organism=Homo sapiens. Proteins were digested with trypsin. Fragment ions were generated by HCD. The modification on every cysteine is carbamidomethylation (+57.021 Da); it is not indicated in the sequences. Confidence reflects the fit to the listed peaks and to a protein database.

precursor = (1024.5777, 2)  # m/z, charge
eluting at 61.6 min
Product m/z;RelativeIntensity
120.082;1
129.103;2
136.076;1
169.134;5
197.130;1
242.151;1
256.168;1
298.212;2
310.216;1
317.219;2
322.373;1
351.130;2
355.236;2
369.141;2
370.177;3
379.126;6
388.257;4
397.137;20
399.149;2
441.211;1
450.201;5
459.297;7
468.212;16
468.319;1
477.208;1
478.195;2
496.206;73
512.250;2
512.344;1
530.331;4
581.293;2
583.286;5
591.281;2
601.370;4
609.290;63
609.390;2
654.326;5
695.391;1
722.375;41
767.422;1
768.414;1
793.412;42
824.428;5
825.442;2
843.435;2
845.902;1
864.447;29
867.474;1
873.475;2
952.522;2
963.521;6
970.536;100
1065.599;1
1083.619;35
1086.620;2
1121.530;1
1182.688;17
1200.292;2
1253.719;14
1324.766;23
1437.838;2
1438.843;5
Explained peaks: 317.219 y3 +GLK; 388.257 y4 +A; 459.297 y5 +A; 530.331 y6 +A; 601.370 y7 +A; 873.475 y10 +GSQ; 970.536 y11 +P; 1083.619 y12 +I; 1182.688 y13 +V; 1253.719 y14 +A; 1324.766 y15 +A; 1437.838 y16 +I; 399.149 b4; 129.103 y1-H2O; 952.522 y11-H2O; 1065.599 y12-H2O; 242.151 AAV internal; 256.168 IAA internal; 298.212 LIA internal; 355.236 IAAV internal; 441.211 PGSQA internal; 512.250 PGSQAA internal
Peptide: (+42.01)-GDSPVLIAAVIPGSQAAAAGLK
Estimated confidence: secure
Modified residues: acetylation on the N-terminus | Formula: C91H154N24O29 | Mass error: +4.6 ppm | Backbone bonds with an ion: 13 of 21 | Source protein: Rhophilin-1 (RHPN1, Q8TCX5) | Position in protein: 529-550 | Order not shown by the fragments: G1-P4, V5-L6, G13-Q15, G20-K22